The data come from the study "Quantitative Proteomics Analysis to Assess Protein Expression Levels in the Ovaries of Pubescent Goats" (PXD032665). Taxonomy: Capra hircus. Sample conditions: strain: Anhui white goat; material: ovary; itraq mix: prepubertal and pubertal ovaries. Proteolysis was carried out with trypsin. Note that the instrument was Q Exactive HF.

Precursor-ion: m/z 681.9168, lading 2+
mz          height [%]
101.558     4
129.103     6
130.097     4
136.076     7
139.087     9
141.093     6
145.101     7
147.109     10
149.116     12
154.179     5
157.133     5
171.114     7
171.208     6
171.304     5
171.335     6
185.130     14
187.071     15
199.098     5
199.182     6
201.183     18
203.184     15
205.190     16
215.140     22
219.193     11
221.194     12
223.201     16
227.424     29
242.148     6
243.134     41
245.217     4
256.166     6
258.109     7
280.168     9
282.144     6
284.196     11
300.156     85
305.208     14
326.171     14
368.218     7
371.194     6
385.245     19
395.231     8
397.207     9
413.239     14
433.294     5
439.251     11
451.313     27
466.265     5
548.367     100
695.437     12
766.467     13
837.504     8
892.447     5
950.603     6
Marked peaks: {"157.133": "int. LA-CO", "171.114": "int. GL", "185.130": "int. LA", "187.071": "int. EG", "215.140": "a2+", "243.134": "b2+", "256.166": "int. LAA", "282.144": "b3-H2O+", "284.196": "int. GLL", "300.156": "b3+", "385.245": "a4+", "395.231": "b4-H2O+", "413.239": "b4+", "451.313": "y1+", "548.367": "y2+", "695.437": "y3+", "766.467": "y4+", "837.504": "y5+", "950.603": "y6+"}
Candidate: IEGLLAAFPK[iTRAQ8plex]
Match confidence: almost certain
Molecular formula: C58[13C]7H107N14[15N]O16 | Precursor mass error: -2.6 ppm | Intensity explained: 57% | Backbone bonds with an ion: 8 of 9 | Neutral mass: 1361.819 Da